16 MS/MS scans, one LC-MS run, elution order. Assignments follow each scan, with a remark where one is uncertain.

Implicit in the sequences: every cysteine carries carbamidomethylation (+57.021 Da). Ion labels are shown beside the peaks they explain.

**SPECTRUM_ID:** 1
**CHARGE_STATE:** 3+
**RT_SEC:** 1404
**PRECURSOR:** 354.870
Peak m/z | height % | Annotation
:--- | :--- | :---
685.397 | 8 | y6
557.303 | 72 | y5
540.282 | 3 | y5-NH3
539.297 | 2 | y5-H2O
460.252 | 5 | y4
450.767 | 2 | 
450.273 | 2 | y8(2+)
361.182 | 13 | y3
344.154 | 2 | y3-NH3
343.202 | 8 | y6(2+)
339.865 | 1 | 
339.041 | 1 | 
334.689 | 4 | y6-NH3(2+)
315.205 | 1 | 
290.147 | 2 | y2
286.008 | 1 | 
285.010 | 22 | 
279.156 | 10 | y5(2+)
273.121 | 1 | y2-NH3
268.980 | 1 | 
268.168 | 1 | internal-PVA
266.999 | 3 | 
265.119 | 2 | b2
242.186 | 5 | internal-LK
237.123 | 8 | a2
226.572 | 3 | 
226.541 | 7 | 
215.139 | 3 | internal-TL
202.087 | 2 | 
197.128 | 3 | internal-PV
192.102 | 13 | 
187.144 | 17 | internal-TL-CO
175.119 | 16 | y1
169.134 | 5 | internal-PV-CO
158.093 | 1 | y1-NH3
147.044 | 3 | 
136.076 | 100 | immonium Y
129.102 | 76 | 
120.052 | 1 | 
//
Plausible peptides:
* YTLKPVADR (99%)
Calculated mass: 1061.5869 Da

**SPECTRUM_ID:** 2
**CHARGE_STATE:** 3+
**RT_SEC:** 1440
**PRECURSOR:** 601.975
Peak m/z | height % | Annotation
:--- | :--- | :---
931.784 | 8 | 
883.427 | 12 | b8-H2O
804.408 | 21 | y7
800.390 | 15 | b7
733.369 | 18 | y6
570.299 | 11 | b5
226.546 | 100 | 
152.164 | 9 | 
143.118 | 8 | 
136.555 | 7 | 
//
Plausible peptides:
* RGEVQTETVAVETQEK (90%)
Calculated mass: 1802.9010 Da

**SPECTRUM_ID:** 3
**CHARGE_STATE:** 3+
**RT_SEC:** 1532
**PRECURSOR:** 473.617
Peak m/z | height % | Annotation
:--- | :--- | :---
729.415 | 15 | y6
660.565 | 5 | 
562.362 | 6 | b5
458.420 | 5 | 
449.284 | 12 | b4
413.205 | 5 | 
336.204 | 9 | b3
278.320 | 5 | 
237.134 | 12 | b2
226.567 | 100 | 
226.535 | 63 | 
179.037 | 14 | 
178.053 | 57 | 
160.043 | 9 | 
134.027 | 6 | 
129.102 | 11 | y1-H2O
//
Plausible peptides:
* HVVILQPEEVKK (90%)
Calculated mass: 1417.8293 Da

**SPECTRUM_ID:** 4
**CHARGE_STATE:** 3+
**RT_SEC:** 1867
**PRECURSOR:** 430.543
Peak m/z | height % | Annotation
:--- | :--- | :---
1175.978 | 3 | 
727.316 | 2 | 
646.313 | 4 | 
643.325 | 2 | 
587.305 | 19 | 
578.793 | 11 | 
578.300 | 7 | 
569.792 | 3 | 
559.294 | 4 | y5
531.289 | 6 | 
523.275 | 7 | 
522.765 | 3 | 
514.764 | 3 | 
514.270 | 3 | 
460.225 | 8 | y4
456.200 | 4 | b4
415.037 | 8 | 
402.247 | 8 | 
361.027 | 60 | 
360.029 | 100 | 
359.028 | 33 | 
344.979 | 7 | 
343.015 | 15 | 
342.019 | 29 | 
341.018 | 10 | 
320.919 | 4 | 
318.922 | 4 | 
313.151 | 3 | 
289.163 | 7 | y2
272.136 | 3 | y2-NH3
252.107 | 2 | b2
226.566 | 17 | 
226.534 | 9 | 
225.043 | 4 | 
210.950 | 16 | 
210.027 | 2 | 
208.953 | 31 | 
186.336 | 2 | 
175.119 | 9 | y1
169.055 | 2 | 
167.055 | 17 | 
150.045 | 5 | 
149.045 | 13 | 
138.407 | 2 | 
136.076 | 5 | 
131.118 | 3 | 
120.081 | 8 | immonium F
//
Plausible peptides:
* NHGFFQVGNNR (90%)
Calculated mass: 1288.6061 Da

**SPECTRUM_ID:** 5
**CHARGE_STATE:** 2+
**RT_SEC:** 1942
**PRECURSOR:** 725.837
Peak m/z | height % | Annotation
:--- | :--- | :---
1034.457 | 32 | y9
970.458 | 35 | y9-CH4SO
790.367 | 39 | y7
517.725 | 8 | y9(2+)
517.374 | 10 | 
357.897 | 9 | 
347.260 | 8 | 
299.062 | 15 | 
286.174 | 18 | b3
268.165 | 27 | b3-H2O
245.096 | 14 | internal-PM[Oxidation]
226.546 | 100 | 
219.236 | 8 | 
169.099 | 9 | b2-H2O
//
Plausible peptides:
* VSVMPM[Oxidation]PNSSTER (90%)
Calculated mass: 1449.6592 Da

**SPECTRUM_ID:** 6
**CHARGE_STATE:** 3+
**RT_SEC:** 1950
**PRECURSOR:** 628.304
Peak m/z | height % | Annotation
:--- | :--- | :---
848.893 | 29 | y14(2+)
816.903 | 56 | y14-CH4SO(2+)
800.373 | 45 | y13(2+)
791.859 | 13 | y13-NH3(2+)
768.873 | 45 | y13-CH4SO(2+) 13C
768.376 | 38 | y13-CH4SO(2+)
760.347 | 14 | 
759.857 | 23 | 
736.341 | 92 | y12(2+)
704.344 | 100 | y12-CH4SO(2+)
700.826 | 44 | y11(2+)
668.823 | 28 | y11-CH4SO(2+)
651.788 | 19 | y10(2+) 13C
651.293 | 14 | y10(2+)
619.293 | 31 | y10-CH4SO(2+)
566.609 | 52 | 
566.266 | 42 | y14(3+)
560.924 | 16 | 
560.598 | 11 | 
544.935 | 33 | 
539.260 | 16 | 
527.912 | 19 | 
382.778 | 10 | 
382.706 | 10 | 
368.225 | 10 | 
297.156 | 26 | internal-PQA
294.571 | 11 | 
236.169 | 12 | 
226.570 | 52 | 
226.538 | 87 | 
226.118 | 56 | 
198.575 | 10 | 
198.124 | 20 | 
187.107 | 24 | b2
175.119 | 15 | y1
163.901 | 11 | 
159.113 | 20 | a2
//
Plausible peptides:
* VSPQAVTTYM[Oxidation]EEEARR (90%)
Calculated mass: 1881.8891 Da

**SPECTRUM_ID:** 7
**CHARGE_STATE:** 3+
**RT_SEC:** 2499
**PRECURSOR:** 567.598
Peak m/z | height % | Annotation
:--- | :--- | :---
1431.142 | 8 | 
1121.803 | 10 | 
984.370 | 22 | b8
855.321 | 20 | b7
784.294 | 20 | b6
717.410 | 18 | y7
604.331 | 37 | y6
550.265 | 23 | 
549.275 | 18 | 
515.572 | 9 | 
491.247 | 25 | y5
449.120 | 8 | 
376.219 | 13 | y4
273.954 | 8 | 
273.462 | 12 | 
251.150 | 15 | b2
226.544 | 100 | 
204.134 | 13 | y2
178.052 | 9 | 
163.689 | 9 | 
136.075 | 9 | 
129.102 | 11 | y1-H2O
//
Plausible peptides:
* HLECEDAEIIDATGK (99%)
Calculated mass: 1699.7723 Da

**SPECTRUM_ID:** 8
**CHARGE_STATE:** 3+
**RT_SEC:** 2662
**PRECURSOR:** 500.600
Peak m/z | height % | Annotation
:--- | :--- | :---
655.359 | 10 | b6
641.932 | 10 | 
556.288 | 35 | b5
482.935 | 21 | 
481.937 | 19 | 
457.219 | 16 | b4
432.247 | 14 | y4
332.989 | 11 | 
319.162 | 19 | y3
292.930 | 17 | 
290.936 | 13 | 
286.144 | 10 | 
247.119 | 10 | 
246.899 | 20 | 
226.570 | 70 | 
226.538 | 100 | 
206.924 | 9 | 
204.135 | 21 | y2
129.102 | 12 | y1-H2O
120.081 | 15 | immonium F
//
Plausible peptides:
* HFTAVVQEGVLDGK (90%)
Calculated mass: 1498.7780 Da

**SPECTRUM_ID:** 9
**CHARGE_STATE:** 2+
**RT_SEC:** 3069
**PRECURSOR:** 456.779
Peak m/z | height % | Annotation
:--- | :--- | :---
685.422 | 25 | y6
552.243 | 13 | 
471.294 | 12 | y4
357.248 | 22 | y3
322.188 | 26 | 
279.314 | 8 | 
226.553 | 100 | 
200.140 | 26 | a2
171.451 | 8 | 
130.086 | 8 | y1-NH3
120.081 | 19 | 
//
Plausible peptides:
* NLTLNPLK (90%)
Calculated mass: 911.5440 Da

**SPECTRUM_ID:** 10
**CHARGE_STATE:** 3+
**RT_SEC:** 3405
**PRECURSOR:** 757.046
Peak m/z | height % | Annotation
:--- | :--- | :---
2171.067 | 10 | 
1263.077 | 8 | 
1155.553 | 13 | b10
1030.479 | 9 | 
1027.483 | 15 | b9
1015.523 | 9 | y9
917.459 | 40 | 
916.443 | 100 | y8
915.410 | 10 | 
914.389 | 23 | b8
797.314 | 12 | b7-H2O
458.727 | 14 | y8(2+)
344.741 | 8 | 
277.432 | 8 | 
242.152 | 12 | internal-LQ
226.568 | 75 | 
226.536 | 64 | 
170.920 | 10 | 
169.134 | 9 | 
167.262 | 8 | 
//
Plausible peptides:
* FGHENETVLQVVPVSENNTR (90%)
Calculated mass: 2268.1135 Da

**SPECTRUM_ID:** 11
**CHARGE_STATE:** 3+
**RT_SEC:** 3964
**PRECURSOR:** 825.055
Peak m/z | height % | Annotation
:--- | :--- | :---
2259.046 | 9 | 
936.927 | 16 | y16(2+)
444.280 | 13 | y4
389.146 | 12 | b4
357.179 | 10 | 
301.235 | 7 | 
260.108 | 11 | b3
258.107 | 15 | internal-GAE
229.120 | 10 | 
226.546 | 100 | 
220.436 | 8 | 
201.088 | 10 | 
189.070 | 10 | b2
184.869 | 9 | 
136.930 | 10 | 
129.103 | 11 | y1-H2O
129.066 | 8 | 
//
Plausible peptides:
* MGAEVIEVQEQMNHDGNFPTVK (60%)

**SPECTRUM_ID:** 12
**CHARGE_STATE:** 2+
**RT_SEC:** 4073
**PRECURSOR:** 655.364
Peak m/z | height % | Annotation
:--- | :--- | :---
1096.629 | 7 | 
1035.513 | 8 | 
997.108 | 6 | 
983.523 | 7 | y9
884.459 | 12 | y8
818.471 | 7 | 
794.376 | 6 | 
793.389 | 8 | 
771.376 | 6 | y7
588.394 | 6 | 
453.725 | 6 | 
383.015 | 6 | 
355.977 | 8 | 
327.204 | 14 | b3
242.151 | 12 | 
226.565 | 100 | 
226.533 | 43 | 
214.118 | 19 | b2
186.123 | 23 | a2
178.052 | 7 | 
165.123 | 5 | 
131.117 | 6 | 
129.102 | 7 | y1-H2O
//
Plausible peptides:
* NVLVIGTYAMTK (90%)
Calculated mass: 1308.7112 Da

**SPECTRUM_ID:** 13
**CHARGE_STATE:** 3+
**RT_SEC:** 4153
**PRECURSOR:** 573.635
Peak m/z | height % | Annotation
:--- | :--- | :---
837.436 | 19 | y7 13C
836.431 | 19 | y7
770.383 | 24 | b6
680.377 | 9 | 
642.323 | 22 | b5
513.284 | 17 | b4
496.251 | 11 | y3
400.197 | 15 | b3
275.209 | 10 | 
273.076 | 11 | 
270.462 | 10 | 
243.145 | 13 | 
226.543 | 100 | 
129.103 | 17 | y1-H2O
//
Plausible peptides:
* HYVLEQISGPVYWK (90%)
Calculated mass: 1717.8828 Da

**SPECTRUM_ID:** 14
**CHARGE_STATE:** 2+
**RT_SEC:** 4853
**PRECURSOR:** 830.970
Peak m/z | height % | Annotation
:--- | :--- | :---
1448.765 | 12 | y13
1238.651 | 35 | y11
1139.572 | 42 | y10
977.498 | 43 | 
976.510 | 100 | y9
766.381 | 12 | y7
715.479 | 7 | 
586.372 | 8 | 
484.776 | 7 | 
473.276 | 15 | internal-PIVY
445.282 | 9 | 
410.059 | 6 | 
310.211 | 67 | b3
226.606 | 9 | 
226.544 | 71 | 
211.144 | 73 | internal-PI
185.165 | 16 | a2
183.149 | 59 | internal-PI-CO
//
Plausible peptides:
* IVPIVYPIGQEASFK (90%)
Calculated mass: 1659.9236 Da

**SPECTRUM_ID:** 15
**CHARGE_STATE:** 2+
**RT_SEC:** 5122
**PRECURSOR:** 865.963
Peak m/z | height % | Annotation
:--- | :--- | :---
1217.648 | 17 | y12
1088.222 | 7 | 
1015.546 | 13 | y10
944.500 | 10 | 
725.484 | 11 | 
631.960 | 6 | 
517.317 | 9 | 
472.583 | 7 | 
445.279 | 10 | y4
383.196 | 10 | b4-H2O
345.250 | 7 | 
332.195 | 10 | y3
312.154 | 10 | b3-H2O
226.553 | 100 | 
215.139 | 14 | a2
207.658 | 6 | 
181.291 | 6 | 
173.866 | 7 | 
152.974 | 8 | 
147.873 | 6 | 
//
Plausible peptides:
* EISALTTAGELEALANK (90%)
Calculated mass: 1729.9098 Da

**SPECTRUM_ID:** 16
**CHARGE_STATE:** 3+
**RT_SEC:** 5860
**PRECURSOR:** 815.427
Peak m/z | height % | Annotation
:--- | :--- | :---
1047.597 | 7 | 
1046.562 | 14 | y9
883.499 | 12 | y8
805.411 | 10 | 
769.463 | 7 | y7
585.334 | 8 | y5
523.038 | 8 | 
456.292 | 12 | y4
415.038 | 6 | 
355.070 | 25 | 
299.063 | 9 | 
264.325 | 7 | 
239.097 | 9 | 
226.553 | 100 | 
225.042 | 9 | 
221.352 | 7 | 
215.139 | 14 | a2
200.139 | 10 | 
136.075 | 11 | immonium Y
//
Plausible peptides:
* ELSDDEKLGAQIVYNALEAPIR (60%)

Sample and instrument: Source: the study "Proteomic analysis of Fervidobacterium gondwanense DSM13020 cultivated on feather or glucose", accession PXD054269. Sampled organism(s): Fervidobacterium gondwanense DSM 13020. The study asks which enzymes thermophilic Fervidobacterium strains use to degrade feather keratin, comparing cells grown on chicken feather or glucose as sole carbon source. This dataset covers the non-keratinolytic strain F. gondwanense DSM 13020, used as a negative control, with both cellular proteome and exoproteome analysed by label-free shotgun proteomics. Recorded for this sample: strain: DSM 13020; genome: CP126501. Digestion protease: trypsin. Data were collected on Orbitrap Exploris 480.